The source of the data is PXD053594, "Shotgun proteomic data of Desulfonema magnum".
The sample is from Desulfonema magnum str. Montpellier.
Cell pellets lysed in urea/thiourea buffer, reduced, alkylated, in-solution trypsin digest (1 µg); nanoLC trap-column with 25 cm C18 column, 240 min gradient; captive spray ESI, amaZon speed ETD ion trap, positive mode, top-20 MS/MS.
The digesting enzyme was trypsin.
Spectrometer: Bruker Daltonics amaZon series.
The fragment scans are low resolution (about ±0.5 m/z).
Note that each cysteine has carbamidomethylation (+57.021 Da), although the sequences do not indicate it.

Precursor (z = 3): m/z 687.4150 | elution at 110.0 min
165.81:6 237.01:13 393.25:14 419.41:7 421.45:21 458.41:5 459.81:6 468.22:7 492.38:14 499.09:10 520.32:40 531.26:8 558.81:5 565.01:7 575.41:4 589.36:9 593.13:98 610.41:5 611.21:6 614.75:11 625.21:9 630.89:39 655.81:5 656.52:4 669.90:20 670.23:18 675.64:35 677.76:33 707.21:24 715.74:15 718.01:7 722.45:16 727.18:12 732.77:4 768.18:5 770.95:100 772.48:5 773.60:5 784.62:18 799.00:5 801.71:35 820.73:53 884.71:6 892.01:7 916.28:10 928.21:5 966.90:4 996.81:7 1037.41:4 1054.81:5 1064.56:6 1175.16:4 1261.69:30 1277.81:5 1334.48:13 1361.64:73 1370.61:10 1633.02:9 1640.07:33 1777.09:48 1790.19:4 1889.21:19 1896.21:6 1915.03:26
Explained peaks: y4 (458.41); y7 +GIR (784.62); y9 +IV (996.81); y9^2 (499.09); y12^2 +NVE (669.90); y14^2 +SD (770.95); y15 +V (1640.07); y15^2 (820.73); y16 +H (1777.09); y16^3 (593.13); y17^3 +I (630.89); b4 (421.45); b5 +V (520.32); b7 +SD (722.45); b9^2 +NV (468.22); b10 +E (1064.56); b15^2 (801.71); b17-H2O^2 (892.01); b18-H2O (1896.21); a5 (492.38); b11^2 or b6-H2O (589.36)
Likeliest peptide: GIIHVSDNVEIVGIRPTLK, 99%
PTMs: none | Precursor error: +21.4 ppm | Explained intensity: 54% | Cleavages seen: 9 of 18 | Organism: Desulfonema magnum | Stretches of unproven order: G1-I2, S6-D7, N8-V9, I11-V12, G13-R15, P16-K19